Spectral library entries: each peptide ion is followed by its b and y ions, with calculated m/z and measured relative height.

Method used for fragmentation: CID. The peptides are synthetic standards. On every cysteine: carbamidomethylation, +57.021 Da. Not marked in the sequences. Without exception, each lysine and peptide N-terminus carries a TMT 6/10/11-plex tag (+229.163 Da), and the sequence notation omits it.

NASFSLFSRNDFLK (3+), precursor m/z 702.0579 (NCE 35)
344.213 60 b1
376.276 170 y1
415.250 50 b2
489.360 110 y2
502.282 50 b3
511.303 10 y6²⁺
554.819 20 y7²⁺
620.338 120 b9²⁺
628.353 40 y8²⁺
636.428 529 y3
649.351 40 b4
677.359 70 b10²⁺
684.896 30 y9²⁺
728.411 40 y10²⁺
734.873 999 b11²⁺
736.383 350 b5
751.455 60 y4
801.946 60 y11²⁺
808.407 80 b12²⁺
845.462 120 y12²⁺
849.467 150 b6
864.949 60 b13²⁺
865.498 180 y5
880.980 140 y13²⁺
996.535 60 b7
1083.567 20 b8
1239.668 10 b9
1468.738 10 b11

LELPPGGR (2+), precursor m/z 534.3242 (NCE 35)
175.119 70 y1
232.140 10 y2
289.162 10 y3
343.254 230 b1
386.215 60 y4
472.297 999 b2
483.267 629 y5
585.381 969 b3
596.352 659 y6
682.434 130 b4
725.394 430 y7
836.508 100 b6
893.529 190 b7

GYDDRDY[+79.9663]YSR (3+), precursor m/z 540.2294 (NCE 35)
175.119 30 y1
262.151 20 y2
287.192 10 b1
418.709 40 b5²⁺
425.214 30 y3
450.255 30 b2
470.190 460 y6²⁺
476.222 110 b6²⁺
527.703 589 y7²⁺
565.282 999 b3
597.737 20 b7²⁺
668.244 70 y4
679.269 70 b8²⁺
680.309 150 b4
722.785 80 b9²⁺
783.271 60 y5

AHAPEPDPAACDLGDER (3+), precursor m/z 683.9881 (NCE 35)
301.207 30 b1
304.162 170 y2
368.203 220 b5²⁺
416.729 20 b6²⁺
438.266 130 b2
474.243 999 b7²⁺
476.210 50 y4
509.303 330 b3
522.769 60 b8²⁺
552.243 500 y10²⁺
558.288 200 b9²⁺
589.294 110 y5
593.806 190 b10²⁺
658.283 509 y12²⁺
673.822 20 b11²⁺
704.321 60 y6
731.335 160 b12²⁺
735.399 380 b5
771.330 130 y14²⁺
787.877 80 b13²⁺
806.849 70 y15²⁺
816.388 10 b14²⁺
864.352 150 y7
873.901 300 b15²⁺
875.378 120 y16²⁺
935.389 130 y8
938.423 40 b16²⁺
947.478 260 b7
1006.426 30 y9
1103.479 470 y10
1218.505 20 y11
1315.558 50 y12

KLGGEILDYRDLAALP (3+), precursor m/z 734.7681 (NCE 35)
472.302 98 b5²⁺
528.845 73 b6²⁺
573.811 73 y10²⁺
585.387 49 b7²⁺
587.428 49 b1
630.353 341 y11²⁺
642.900 707 b8²⁺
700.512 49 b2
723.385 49 y13²⁺
859.996 49 b11²⁺
918.504 195 y8
943.598 24 b5
952.056 146 b13²⁺
987.575 707 b14²⁺
1044.117 999 b15²⁺
1284.793 49 b8

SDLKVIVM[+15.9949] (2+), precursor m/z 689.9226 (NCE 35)
265.122 20 y2
317.202 10 b1
432.229 180 b2
451.789 60 b4²⁺
501.323 180 b5²⁺
545.313 20 b3
557.865 659 b6²⁺
607.400 999 b7²⁺
834.532 20 y5
902.571 20 b4
947.616 130 y6
1001.640 40 b5
1062.643 10 y7
1114.724 60 b6
1213.792 20 b7